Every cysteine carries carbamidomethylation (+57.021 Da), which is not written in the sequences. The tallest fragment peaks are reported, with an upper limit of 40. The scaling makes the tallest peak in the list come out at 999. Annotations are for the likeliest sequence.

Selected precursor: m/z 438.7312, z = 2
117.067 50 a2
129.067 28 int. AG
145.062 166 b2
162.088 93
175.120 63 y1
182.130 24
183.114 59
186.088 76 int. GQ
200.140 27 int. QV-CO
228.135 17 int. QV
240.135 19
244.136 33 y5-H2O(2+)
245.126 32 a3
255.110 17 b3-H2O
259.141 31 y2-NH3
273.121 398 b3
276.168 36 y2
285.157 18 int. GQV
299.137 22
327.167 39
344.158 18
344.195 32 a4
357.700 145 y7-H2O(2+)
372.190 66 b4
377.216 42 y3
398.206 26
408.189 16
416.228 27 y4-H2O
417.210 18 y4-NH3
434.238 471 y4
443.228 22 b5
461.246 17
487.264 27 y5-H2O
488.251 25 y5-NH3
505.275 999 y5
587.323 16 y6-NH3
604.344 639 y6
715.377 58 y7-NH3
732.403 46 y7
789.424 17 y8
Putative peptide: SGQVAGTTR, 0.99
Mods: none | Elemental formula: C34H61N13O14 | Mass error: +2.0 ppm | Intensity explained: 92% | Precursor neutral mass: 875.448 Da | Residues the ladder does not order: none

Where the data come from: The sample is from Homo sapiens. Fragmentation used: HCD.